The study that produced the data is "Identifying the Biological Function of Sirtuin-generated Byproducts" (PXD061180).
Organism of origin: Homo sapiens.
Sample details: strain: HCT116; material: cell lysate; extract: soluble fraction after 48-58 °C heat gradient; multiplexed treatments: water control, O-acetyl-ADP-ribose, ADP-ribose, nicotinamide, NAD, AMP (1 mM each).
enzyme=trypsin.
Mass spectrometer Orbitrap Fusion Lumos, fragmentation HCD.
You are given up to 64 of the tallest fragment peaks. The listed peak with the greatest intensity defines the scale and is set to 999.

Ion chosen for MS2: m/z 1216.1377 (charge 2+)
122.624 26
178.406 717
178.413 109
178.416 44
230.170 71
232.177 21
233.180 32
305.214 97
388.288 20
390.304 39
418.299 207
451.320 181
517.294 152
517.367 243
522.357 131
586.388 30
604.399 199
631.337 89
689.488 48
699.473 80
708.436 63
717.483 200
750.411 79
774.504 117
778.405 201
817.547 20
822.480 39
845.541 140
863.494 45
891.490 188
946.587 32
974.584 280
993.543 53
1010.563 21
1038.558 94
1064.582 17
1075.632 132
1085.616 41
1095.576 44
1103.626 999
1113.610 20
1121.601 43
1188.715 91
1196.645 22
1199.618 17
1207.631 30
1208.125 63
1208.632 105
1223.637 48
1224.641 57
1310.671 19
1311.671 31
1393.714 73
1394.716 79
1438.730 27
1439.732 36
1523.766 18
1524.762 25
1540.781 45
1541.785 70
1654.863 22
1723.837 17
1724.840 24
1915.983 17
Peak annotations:
ion	m/z
intact tag	305.214
y(1)	451.320
b(2)	517.294
y(2)	522.357
b(3)	631.337
y(3)	708.436
a(4)	750.411
b(4)	778.405
y(4)	822.480
a(5)	863.494
b(5)	891.490
y(6)	993.543
a(6)	1010.563
b(6)	1038.558
y(7)	1064.582
b(7)	1095.576
y(8)	1121.601
p-NH3²⁺	1207.631
p-NH3²⁺ isotope	1208.125
y(9)	1208.632
b(8)	1223.637
b(8) isotope	1224.641
b(9)	1310.671
y(11)	1393.714
y(11) isotope	1394.716
b(11)	1438.730
b(11) isotope	1439.732
y(12)-NH3	1523.766
y(12)-NH3 isotope	1524.762
y(12)	1540.781
y(12) isotope	1541.785
b(14)	1723.837
b(14) isotope	1724.840
What it could be:
1. (tmtpro)-PDNFIFGQSGAGNNWAK(tmtpro) [0.99]
Modified residues: a TMTpro tag on the N-terminus and a TMTpro tag on K17
Formula: C98[13C]14H165N25[15N]4O31
Calculated monoisotopic mass: 2430.2577 Da
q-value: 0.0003
Protein: Tubulin beta-3 chain (TUBB3, Q13509)
Taxon: Homo sapiens